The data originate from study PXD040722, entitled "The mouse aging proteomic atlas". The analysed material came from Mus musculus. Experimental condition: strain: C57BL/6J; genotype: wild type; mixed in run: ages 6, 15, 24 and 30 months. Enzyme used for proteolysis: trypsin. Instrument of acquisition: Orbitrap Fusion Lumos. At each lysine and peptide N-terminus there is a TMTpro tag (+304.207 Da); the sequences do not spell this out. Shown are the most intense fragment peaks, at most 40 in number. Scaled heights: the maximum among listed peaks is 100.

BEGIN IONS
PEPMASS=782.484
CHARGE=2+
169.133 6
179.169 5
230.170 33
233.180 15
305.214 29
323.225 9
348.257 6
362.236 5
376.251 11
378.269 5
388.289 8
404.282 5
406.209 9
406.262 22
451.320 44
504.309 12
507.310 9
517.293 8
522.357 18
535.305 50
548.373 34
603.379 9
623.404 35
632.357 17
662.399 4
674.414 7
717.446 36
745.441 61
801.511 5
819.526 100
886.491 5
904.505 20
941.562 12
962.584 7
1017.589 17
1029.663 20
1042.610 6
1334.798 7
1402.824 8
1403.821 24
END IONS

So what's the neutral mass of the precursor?
With 1.00728 as the proton mass, (m/z − 1.00728) × 2 = 1562.953 Da.

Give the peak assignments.
451.320 = y_1 +K | 522.357 = y_2 +A | 623.404 = y_3 +T | 819.526 = y_5 +PV | 1029.663 = y_7 +PI | 406.262 = b_1 +T | 535.305 = b_2 +E | 632.357 = b_3 +P | 745.441 = b_4 +I | 941.562 = b_6 +PV | 1042.610 = b_7 +T | 801.511 = y_5-H2O | 517.293 = b_2-H2O | 378.269 = a_1 | 507.310 = a_2 | 717.446 = a_4 | 305.214 = intact tag

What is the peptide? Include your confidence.
TEPIPVTAK
ID confidence: 99%

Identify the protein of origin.
Mitochondrial peptide methionine sulfoxide reductase (Msra, Q9D6Y7), residues 39 to 47.